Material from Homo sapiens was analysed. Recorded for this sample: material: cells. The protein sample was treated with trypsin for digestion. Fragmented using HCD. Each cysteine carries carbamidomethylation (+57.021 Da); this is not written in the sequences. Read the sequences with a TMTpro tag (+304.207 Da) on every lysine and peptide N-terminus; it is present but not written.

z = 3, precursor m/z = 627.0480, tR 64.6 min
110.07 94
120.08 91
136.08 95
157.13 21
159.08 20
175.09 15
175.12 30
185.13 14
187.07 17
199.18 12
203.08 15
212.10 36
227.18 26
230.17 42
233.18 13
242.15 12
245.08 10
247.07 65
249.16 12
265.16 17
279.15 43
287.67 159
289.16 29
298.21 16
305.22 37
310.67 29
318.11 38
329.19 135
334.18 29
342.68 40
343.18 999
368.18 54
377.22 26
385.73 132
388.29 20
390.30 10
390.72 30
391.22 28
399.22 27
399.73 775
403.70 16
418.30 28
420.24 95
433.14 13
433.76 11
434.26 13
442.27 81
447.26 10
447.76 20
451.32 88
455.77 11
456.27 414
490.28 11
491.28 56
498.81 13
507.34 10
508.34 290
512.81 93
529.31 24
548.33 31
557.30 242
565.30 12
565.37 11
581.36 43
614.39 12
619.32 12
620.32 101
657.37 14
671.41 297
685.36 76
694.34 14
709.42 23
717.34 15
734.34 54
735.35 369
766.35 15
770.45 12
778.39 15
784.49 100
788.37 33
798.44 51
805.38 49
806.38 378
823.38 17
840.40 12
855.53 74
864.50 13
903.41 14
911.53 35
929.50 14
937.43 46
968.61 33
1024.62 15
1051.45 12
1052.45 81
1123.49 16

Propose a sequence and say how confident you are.
DHQLLLAIYGK - 99%

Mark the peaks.
y1 = 451.32; y2 = 508.34; y3 = 671.41; y4 = 784.49; y5 = 855.53; y6 = 968.61; b1 = 420.24; b2 = 557.30; b2++ = 279.15; b3 = 685.36; b3++ = 343.18; b4 = 798.44; b4++ = 399.73; b5 = 911.53; b5++ = 456.27; b6 = 1024.62; b6++ = 512.81; b7++ = 548.33; b3-H2O++ = 334.18; b4-H2O++ = 390.72; b5-H2O++ = 447.26; b5-NH3++ = 447.76; a2 = 529.31; a3 = 657.37; a4 = 770.45; internal LA-CO = 157.13; internal LA = 185.13; internal LL-CO = 199.18; internal LL = 227.18; internal QL = 242.15; internal LLA = 298.21; imm(H) = 110.07; imm(Y) = 136.08; cleaved tag = 305.22